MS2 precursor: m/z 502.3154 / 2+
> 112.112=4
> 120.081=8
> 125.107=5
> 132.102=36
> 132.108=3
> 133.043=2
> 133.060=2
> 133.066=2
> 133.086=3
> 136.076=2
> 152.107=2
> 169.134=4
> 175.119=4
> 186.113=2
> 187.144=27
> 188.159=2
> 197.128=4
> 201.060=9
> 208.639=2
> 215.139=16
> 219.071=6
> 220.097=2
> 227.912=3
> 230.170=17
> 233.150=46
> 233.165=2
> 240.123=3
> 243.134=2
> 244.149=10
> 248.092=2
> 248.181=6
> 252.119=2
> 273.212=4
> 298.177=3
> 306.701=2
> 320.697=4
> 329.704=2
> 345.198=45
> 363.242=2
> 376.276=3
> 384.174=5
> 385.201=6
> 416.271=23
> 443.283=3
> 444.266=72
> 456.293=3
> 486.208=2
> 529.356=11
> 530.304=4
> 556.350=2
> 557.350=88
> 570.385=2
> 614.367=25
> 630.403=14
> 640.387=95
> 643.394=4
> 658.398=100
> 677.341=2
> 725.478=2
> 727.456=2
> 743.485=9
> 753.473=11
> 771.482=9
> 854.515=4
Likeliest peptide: [+229.1629]-DVLTITL (prob. 99%)
Molecular formula: C43[13C]4H83N8[15N]O14; Calculated mass: 1002.6164 Da; Mass error: -0.2 ppm; Share of listed intensity explained: 74%; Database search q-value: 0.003; Residues whose order the peaks leave open: none
Assignments:
b4: 658.398
b4-H2O: 640.387
b3: 557.350
b2: 444.266
y2: 233.150
b1: 345.198
y1: 132.102
a2: 416.271
cleaved tag: 230.170
y2-H2O: 215.139
a4: 630.403
b5-H2O: 753.473
a3: 529.356
a5: 743.485
b5: 771.482
b6-H2O: 854.515

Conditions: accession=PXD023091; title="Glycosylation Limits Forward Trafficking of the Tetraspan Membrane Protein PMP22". Material from Homo sapiens was analysed. Experimental condition: strain: HEK293; material: cell lysate; treatment: anti-myc co-immunoprecipitation (PMP22 bait); extract: anti-myc immunoprecipitate; method: TMT 6-plex, MudPIT LC-MS/MS. The proteins had been digested by trypsin. Acquired with HCD fragmentation.